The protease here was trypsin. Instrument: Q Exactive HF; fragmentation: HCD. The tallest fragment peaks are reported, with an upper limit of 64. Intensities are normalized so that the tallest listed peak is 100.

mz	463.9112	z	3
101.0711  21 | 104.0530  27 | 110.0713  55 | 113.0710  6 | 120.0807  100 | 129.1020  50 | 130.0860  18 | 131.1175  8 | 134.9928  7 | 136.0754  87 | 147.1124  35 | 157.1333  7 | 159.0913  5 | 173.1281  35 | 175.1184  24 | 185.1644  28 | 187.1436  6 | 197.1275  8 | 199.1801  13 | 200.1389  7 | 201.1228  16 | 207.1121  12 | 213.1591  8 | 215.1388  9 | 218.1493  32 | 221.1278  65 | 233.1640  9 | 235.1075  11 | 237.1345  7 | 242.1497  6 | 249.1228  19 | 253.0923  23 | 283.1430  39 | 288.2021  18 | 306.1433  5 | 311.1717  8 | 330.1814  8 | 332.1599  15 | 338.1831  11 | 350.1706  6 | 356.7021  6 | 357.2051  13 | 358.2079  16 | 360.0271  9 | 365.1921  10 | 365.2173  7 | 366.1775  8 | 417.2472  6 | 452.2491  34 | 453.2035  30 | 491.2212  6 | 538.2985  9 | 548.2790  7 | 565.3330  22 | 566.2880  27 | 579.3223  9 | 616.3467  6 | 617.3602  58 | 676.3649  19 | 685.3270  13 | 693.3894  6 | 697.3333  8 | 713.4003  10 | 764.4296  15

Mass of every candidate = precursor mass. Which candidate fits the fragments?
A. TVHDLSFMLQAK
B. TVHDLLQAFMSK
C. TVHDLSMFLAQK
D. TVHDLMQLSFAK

Selected: D, TVHDLMQLSFAK. Tally of matched b and y ions: 6 for A, 6 for B, 5 for C and 11 for D.

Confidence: very strong
Peak labels: imm. F at 120.0807; imm. H at 110.0713; y1-H2O at 129.1020; a2 at 173.1281; y1 at 147.1124; y4 at 452.2491; y2 at 218.1493; b4 at 453.2035; b5 at 566.2880; imm. M at 104.0530; y5 at 565.3330; imm. Q at 101.0711; y6-NH3 at 676.3649; y1-NH3 at 130.0860; b2 at 201.1228; b3 at 338.1831; a5 at 538.2985; internal HDL at 366.1775; b6 at 697.3333; y3 at 365.2173; y2-H2O at 200.1389; b5-H2O at 548.2790; y6 at 693.3894; internal SFA at 306.1433